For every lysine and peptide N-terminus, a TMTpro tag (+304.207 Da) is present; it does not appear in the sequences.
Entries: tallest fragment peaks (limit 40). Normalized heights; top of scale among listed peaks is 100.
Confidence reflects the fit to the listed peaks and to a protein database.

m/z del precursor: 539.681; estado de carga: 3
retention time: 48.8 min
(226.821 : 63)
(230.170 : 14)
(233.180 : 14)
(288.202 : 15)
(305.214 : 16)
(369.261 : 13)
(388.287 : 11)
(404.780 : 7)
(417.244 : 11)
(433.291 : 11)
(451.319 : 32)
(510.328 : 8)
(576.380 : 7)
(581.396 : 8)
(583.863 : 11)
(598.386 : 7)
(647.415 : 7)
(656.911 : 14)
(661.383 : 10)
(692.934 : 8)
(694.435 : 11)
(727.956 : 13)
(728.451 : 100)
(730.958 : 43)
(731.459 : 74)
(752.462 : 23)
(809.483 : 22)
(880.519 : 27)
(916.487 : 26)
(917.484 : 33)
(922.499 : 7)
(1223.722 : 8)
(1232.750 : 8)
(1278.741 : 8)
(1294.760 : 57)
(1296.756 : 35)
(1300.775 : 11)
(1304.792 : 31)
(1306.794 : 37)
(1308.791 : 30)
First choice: KAGPGFK
Assignment confidence: high
Mods: only the fixed ones; Chemical formula: C57[13C]21H128N12[15N]6O17; Explained intensity: 20%; Bond coverage: 5 of 6; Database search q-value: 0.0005; Source protein: Glutathionylspermidine synthase pre-ATP-grasp-like domain-containing protein (Bd3526, Q6MHL5); Protein positions: 148-154; Residues whose order the peaks leave open: P4-G5
Fragment assignments:
451.32	y1
598.39	y2
752.46	y4
809.48	y5
880.52	y6
369.26	b1++
404.78	b2++
433.29	b3++
510.33	b5++
583.86	b6++
305.21	tag ion

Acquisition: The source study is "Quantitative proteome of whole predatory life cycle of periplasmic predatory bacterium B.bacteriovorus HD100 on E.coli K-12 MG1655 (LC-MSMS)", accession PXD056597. The sample was taken from Bdellovibrio bacteriovorus HD100. Recorded for this sample: strain: HD100 and K-12 MG1655; material: cell pellet; genotype: wild type; medium: Ca/HEPES buffer. Digestion was done with trypsin. Measured on Orbitrap Fusion Lumos.